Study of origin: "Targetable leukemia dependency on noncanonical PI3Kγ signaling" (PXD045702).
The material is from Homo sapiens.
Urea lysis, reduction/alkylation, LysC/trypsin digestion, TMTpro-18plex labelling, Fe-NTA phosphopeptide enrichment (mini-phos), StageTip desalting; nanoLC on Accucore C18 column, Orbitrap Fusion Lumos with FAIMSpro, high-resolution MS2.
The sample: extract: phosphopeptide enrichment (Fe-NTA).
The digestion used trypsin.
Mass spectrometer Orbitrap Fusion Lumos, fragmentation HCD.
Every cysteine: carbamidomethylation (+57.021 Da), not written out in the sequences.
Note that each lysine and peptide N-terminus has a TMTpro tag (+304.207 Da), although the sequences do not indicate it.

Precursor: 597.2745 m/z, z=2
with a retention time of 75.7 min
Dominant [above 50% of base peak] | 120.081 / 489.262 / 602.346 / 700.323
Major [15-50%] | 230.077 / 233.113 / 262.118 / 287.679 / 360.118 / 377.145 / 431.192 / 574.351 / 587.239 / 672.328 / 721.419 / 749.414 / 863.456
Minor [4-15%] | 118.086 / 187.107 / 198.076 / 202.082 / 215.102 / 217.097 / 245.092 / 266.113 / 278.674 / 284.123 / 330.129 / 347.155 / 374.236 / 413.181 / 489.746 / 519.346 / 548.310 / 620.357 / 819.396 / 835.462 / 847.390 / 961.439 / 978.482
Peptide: S(ph)DIFNDV (99%)
Elemental formula: C43[13C]7H78N9[15N]2O20P
Intensity explained: 74%
Bond coverage: 5 of 6
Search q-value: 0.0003
Protein: G-protein coupled receptor-associated protein LMBRD2 (LMBRD2, Q68DH5)
Protein positions: 689-695
Residues the ladder does not order: S1-D2
Peak identities: 602.35 b3-98, 120.08 Imm-F, 489.26 b2-98, 700.32 b3, 749.41 b4-98, 672.33 a3, 587.24 b2, 230.08 internal ND, 233.11 y2, 262.12 internal FN, 863.46 b5-98, 377.15 internal FND, 847.39 b4, 978.48 b6-98, 202.08 internal ND-28, 118.09 y1, 819.40 a4, 961.44 b5, 347.16 y3, 215.10 y2-18, 330.13 y3-17